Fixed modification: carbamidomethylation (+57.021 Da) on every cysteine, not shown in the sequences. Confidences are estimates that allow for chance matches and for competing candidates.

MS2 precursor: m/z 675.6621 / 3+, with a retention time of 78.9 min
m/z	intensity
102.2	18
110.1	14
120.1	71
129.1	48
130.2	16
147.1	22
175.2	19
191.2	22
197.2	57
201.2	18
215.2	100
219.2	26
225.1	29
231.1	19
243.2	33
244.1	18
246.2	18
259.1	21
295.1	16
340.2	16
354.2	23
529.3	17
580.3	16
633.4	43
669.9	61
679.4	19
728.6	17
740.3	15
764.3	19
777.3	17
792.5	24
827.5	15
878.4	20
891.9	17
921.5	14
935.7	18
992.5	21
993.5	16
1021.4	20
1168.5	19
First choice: EIELEDKFE[Methyl]NMGAQMVK (80%); alternatively EIELE[Methyl]DKFENMGAQMVK (5%); alternatively another sequence or form (15%)
The site of the modification is ambiguous.
Neutral mass: 2023.964 Da
Fragment assignments, assuming the first:
a2 215.2
immonium F 120.1
precursor-H2O+++ 669.9
y1-H2O 129.1
y6 633.4
b2 243.2
b2-H2O 225.1
b3-H2O 354.2
y1 147.1
y9 1021.4
y8 878.4
y7 764.3
y10 1168.5
y2 246.2
y15++ 891.9
y14++ 827.5

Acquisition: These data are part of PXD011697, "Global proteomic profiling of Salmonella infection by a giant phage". Sampled organism(s): Salmonella phage SPN3US. Recorded for this sample: material: cells; medium: M9CA medium with glucose. The protein sample was treated with trypsin for digestion. Mass spectrometer used: Orbitrap Fusion Lumos. Fragment m/z values are accurate only to about 0.5.